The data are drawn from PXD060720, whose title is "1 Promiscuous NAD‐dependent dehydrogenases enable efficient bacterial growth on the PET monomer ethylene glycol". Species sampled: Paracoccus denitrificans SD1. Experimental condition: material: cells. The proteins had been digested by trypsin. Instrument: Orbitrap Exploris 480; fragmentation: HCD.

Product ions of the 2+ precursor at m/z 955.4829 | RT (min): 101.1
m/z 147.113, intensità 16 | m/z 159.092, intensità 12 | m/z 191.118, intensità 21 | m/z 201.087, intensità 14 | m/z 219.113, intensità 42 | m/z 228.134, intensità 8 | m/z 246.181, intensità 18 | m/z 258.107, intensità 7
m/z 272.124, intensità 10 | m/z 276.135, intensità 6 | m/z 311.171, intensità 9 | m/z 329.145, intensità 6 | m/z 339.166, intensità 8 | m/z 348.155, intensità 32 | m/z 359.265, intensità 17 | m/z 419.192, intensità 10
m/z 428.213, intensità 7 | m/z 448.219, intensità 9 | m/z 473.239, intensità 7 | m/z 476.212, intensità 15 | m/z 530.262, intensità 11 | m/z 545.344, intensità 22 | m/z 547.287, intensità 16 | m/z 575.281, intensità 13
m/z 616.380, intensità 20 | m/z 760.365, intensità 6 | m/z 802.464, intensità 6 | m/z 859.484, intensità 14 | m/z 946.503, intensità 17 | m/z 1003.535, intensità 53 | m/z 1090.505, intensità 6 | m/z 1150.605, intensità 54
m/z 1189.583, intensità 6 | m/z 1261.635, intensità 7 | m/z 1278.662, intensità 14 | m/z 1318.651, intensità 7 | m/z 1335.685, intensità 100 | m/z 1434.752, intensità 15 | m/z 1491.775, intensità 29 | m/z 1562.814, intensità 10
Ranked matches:
- FAEAGVGQFGSGWAWLVK, 0.99
Bonds covered: 15 of 17
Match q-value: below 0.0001
From protein: Superoxide dismutase (Pden_0518, A1AZD6)
Taxon: Paracoccus denitrificans
Neutral mass: 1908.951 Da
Residues whose order the peaks leave open: F1-A2, G10-S11
Labelled peaks: y1 at 147.113 | imm. W at 159.092 | a2 at 191.118 | int(AE) at 201.087 | b2 at 219.113 | int(AGV) at 228.134 | y2 at 246.181 | int(EAG) at 258.107 | int(AEA) at 272.124 | int(QF) at 276.135 | int(AEAG) at 329.145 | b3 at 348.155 | y3 at 359.265 | b4 at 419.192 | a5 at 448.219 | b5 at 476.212 | y4 at 545.344 | a6 at 547.287 | b6 at 575.281 | y5 at 616.380 | b8 at 760.365 | y6 at 802.464 | y7 at 859.484 | y9 at 1003.535 | y10 at 1150.605 | y11-NH3 at 1261.635 | y11 at 1278.662 | y12-NH3 at 1318.651 | y12 at 1335.685 | y13 at 1434.752 | y14 at 1491.775 | y15 at 1562.814